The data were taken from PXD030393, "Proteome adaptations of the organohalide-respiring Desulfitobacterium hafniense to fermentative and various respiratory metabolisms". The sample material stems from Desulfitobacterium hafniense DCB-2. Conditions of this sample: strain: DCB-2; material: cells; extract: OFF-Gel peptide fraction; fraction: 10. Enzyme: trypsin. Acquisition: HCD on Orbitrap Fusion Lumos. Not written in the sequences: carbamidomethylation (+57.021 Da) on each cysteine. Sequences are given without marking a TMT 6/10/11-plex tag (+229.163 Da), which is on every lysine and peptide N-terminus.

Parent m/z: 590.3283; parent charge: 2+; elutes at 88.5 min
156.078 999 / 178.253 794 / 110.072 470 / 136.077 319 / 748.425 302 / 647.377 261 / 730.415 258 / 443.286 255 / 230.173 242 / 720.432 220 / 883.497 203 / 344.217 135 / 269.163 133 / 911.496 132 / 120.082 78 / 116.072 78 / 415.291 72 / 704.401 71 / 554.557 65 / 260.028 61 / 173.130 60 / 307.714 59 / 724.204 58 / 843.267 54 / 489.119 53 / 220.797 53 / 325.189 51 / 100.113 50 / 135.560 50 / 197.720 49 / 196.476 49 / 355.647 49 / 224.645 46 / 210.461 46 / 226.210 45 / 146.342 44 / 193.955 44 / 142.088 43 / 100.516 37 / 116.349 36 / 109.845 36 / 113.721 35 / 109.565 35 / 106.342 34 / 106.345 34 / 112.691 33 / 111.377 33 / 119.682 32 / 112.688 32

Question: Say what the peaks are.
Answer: H immonium at 110.072, F immonium at 120.082, Y immonium at 136.077, y1 at 156.078, cleaved tag at 230.173, y2 at 269.163, b1 at 344.217, a2 at 415.291, b2 at 443.286, b4 at 647.377, a5 at 720.432, b5-H2O at 730.415, b5 at 748.425, a6 at 883.497, b6 at 911.496

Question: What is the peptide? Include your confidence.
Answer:
1) NVFGTYLH 99%

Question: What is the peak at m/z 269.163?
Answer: The ion at m/z 269.163 is y2, corresponding to the last 2 residues (LH), charge 1+.

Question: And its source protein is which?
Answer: Lipid II isoglutaminyl synthase (glutamine-hydrolyzing) subunit GatD (gatD, B8G284), residues 193 to 200.

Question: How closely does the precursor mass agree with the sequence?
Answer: By calculation the m/z is 590.3216, which means an error of +11.3 ppm.

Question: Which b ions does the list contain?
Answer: b1, b2, b4, b5 and b6.